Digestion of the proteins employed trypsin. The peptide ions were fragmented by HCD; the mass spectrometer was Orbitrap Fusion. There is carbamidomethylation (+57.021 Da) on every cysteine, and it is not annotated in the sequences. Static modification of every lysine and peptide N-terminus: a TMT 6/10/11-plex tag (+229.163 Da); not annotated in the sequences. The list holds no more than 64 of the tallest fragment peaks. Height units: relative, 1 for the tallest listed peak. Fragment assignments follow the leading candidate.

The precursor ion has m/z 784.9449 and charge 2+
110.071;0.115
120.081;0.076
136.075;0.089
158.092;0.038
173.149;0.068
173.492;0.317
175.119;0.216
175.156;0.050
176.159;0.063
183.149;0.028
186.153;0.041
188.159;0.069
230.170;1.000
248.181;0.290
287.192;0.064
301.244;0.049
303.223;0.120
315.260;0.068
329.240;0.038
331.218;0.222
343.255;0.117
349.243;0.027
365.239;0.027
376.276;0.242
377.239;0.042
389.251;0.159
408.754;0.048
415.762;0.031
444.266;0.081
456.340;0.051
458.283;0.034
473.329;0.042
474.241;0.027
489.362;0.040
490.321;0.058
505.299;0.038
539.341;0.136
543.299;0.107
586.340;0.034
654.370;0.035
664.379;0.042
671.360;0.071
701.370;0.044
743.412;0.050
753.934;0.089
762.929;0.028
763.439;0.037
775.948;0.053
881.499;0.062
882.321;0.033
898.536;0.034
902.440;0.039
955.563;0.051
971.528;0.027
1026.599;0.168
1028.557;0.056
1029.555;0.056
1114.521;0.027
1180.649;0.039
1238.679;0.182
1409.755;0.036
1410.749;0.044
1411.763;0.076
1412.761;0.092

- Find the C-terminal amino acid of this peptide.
  Arginine, symbol R.

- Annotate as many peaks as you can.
  y1-NH3	158.092
y1	175.119
cleaved tag	230.170
a1	303.223
b1	331.218
y3	389.251
b3	543.299
b5	671.360
parent-H2O++	775.948
b7	881.499
y8	898.536
y9	955.563
y10	1026.599
b10	1180.649
y12	1238.679

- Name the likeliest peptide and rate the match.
  1. TPDAGPILADTLR (firm)
Likely also present: LGADDVIDYK, 2+, precursor 783.94. Ions: y1 376.276, y2 539.341, b4 586.340, y3 654.370, b5 701.370, b8 1028.557